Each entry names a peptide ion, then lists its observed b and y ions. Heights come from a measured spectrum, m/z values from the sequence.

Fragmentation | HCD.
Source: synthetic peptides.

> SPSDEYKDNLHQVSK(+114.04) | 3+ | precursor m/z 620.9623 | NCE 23
185.092 ... 29 = b2
261.156 ... 53 = y1
348.188 ... 41 = y2
356.690 ... 7 = y5++
447.256 ... 12 = y3
516.194 ... 7 = b5
643.786 ... 18 = b11++
673.347 ... 11 = y10++
679.257 ... 8 = b6
707.815 ... 39 = b12++
712.374 ... 9 = y5
737.868 ... 15 = y11++
757.350 ... 100 = b13++
795.381 ... 25 = y12++
800.866 ... 95 = b14++
838.897 ... 92 = y13++

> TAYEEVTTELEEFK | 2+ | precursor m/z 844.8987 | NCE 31
147.113 ... 7 = y1
173.092 ... 31 = b2
294.181 ... 18 = y2
336.155 ... 25 = b3
423.224 ... 13 = y3
465.198 ... 15 = b4
552.266 ... 21 = y4
594.241 ... 15 = b5
665.350 ... 21 = y5
693.309 ... 6 = b6
758.856 ... 2 = y12++
794.393 ... 20 = y6
895.441 ... 36 = y7
996.488 ... 100 = y8
1095.557 ... 53 = y9
1224.599 ... 49 = y10
1353.642 ... 33 = y11
1516.705 ... 12 = y12

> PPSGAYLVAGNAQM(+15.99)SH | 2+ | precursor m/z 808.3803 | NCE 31
156.077 ... 100 = y1
243.109 ... 33 = y2
282.145 ... 8 = b3
339.166 ... 6 = b4
390.144 ... 17 = y3
410.203 ... 13 = b5
573.267 ... 14 = b6
589.240 ... 7 = y5
686.351 ... 30 = b7
760.304 ... 20 = y7
785.419 ... 28 = b8
831.341 ... 22 = y8
856.456 ... 15 = b9
930.410 ... 16 = y9
1027.521 ... 7 = b11
1043.494 ... 7 = y10

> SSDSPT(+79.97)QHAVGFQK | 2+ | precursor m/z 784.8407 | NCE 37
147.113 ... 55 = y1
175.071 ... 46 = b2
275.171 ... 35 = y2
290.098 ... 57 = b3
377.130 ... 36 = b4
422.240 ... 23 = y3
479.261 ... 100 = y4
578.330 ... 68 = y5
649.367 ... 80 = y6
786.426 ... 71 = y7
914.484 ... 24 = y8

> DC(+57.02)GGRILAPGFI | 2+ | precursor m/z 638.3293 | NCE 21
132.102 ... 4 = y1
276.065 ... 4 = b2
279.170 ... 8 = y2
422.211 ... 2 = b8++
433.245 ... 100 = y4
470.737 ... 3 = b9++
499.248 ... 10 = b10++
504.282 ... 20 = y5
572.782 ... 46 = b11++
659.293 ... 3 = b6
772.377 ... 19 = b7
843.414 ... 86 = b8
997.488 ... 9 = b10
1000.594 ... 4 = y10
1144.557 ... 4 = b11

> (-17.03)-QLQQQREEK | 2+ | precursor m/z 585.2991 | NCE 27
147.113 ... 84 = y1
225.123 ... 26 = b2
276.155 ... 48 = y2
353.182 ... 89 = b3
383.204 ... 3 = b6++
405.198 ... 10 = y3
409.212 ... 20 = y6++
473.241 ... 38 = y7++
481.241 ... 21 = b4
529.783 ... 3 = y8++
561.299 ... 52 = y4
609.299 ... 10 = b5
689.358 ... 53 = y5
765.400 ... 19 = b6
817.416 ... 51 = y6
894.443 ... 69 = b7
945.475 ... 5 = y7
1023.485 ... 100 = b8

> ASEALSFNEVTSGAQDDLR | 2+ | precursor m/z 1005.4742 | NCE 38
159.076 ... 11 = b2
175.119 ... 24 = y1
288.119 ... 42 = b3
288.203 ... 100 = y2
359.156 ... 26 = b4
403.230 ... 21 = y3
646.315 ... 7 = y5
717.353 ... 7 = y6
774.374 ... 21 = y7
861.406 ... 27 = y8
962.454 ... 50 = y9
1061.522 ... 25 = y10
1190.565 ... 14 = y11
1304.608 ... 15 = y12
1451.676 ... 10 = y13
1538.708 ... 16 = y14